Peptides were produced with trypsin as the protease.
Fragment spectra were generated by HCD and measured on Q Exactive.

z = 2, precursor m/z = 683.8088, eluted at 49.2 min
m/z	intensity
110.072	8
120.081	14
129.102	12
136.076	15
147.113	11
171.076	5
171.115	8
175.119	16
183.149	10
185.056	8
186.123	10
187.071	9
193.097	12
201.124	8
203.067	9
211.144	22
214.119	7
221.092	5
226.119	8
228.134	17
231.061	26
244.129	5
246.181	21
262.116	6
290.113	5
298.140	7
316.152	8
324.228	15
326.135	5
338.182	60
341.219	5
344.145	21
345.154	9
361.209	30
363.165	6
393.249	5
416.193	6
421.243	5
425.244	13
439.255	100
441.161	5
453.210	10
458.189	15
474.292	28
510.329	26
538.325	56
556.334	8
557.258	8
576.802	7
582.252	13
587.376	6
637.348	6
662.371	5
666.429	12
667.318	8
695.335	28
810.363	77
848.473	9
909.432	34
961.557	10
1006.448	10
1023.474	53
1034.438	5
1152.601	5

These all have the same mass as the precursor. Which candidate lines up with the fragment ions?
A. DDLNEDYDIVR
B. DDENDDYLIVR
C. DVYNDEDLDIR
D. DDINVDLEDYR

D, peptide DDINVDLEDYR.

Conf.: very strong, 99%
Peak labels: imm Y = 136.076, y1+ = 175.119, int. NV-CO = 186.123, a2+ = 203.067, int. NV = 214.119, int. IN = 228.134, b2+ = 231.061, a3+ = 316.152, b3-H2O+ = 326.135, y2+ = 338.182, b3+ = 344.145, b4-NH3+ = 441.161, y3+ = 453.210, b4+ = 458.189, b5+ = 557.258, y4+ = 582.252, y5+ = 695.335, y6+ = 810.363, y7+ = 909.432, y8-NH3+ = 1006.448, y8+ = 1023.474